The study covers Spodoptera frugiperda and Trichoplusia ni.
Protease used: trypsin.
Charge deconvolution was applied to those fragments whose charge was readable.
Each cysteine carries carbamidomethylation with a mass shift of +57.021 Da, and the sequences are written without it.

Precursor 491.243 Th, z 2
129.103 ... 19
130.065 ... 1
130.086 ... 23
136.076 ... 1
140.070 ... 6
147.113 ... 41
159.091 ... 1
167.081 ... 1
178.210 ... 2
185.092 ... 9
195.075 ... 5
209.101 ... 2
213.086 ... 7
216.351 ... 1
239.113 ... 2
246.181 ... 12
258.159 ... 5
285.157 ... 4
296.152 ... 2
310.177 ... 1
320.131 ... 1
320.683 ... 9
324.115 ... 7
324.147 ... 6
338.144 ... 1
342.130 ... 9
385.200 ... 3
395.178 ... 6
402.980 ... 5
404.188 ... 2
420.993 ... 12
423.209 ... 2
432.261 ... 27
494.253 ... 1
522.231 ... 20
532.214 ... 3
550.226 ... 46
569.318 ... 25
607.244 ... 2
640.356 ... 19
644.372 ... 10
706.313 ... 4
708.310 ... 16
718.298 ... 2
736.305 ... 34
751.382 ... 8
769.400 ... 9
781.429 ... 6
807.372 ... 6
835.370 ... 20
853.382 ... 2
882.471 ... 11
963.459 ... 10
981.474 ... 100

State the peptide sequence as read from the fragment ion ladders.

With a charge of 2+, the precursor at m/z 491.243 amounts to 980.471 Da as a neutral molecule.

The y series goes from the C-terminus, and its starting value is water plus a proton (19.018):
y1 147.113: +128.095 = K
y2 246.181: +99.068 = V
y3 432.261: +186.080 = W
y4 569.318: +137.057 = H
y5 640.356: +71.038 = A
y6 769.400: +129.044 = E
What remains between the final y ion and the whole peptide (MH+)? 212.08 = a gap, perhaps D + P

b ladder from the N-terminus, baseline proton = 1.007:
b2 213.086: +212.079 = a gap, perhaps D + P
b3 342.130: +129.044 = E
b5 550.226: +208.096 = a gap, perhaps A + H
b6 736.305: +186.079 = W
b7 835.370: +99.065 = V
From the last b ion up to MH+ less water: 128.10 = K

Sequence with mass gaps: <gap 212.079>EAHWVK.

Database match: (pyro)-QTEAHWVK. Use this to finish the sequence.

The gap of 212.079 is (pyro)-QT, calculated 212.080.
Whole peptide: calculated 980.472 Da, measured 980.471.

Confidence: confident, 99%
Explained peaks: 129.10 [y1-H2O] | 130.09 [y1-NH3] | 147.11 [y1] | 159.09 [immonium W] | 185.09 [a2] | 195.08 [b2-H2O] | 209.10 [internal AH] | 213.09 [b2] | 246.18 [y2] | 296.15 [internal HW-CO] | 320.68 [y5++] | 324.12 [b3-H2O] | 324.15 [internal HW] | 338.14 [internal EAH] | 342.13 [b3] | 385.20 [y6++] | 432.26 [y3] | 494.25 [internal AHWV] | 522.23 [a5] | 532.21 [b5-H2O] | 550.23 [b5] | 569.32 [y4] | 640.36 [y5] | 708.31 [a6] | 718.30 [b6-H2O] | 736.31 [b6] | 751.38 [y6-H2O] | 769.40 [y6] | 835.37 [b7] | 981.47 [p]